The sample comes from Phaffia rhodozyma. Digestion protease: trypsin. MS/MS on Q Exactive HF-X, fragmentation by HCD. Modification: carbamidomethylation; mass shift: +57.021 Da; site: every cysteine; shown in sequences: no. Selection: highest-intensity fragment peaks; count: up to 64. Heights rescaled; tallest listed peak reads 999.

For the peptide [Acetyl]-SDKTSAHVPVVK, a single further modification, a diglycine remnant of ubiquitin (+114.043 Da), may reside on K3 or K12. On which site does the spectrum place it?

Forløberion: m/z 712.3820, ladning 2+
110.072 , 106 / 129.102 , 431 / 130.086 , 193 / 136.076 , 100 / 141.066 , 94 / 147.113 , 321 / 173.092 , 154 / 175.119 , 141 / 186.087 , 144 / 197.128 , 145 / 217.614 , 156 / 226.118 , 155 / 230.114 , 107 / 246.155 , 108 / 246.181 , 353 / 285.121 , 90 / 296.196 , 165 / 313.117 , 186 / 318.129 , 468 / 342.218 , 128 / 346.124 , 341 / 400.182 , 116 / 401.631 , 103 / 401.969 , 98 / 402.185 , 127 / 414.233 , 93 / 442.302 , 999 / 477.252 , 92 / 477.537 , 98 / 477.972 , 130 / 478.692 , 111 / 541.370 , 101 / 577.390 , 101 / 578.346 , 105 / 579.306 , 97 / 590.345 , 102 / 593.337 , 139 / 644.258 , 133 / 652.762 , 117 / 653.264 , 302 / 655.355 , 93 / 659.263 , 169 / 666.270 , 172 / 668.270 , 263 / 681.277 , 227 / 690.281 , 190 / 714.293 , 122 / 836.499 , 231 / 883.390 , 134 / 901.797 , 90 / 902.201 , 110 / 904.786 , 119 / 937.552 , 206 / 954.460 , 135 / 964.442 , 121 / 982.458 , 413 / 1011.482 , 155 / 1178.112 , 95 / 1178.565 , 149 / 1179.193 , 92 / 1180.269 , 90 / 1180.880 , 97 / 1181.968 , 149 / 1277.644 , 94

The modified site is K3, giving [Acetyl]-SDK[GG]TSAHVPVVK. Putting the modification on K3 matches y2 at 246.181, y4 at 442.302 and b8 at 982.458; putting it on K12 does not.

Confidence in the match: 0.99
What each peak is:
y4: 442.30
y1-H2O: 129.10
b8: 982.46
y2: 246.18
y1: 147.11
y8: 836.50
y9: 937.55
y1-NH3: 130.09
internal-VPV: 296.20
a8: 954.46
b7: 883.39
b8-H2O: 964.44
H immonium: 110.07
y10++: 590.35
y5: 541.37
b11: 1277.64